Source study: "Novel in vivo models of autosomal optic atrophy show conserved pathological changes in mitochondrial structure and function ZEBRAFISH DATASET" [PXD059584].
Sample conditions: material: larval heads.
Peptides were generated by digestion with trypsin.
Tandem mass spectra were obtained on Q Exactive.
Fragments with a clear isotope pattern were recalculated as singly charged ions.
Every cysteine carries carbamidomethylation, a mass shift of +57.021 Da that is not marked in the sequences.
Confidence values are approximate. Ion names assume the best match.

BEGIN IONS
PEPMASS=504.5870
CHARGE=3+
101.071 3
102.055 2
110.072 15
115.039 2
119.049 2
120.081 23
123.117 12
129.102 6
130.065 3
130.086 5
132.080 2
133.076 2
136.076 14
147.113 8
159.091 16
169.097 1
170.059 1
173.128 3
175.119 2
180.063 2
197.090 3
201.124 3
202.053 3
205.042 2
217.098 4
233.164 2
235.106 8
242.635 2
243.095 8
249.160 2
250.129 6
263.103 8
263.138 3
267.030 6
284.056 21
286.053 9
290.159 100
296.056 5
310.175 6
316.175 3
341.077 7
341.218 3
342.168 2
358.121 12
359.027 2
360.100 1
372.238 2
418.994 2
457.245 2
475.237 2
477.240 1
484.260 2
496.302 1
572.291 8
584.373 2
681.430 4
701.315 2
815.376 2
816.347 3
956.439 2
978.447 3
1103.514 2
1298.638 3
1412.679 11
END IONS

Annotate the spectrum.
147.113 is y1 +K; 310.175 is y2 +Y; 457.245 is y3 +F; 701.315 is y5 +ED; 816.347 is y6 +D; 1298.638 is y10; 1412.679 is y11 +N; 484.260 is b4; 242.635 is b4(2+); 129.102 is y1-H2O; 130.086 is y1-NH3; 197.090 is b2-NH3; 102.055 is immonium E; 120.081 is immonium F; 136.076 is immonium Y

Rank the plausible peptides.
1. VNNRVLDEDFYK - near certain, 99%

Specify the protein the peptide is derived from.
Clathrin light chain (clta, Q6P937), residues 146 to 157.

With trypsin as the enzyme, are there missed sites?
Missed sites: 1, after R4.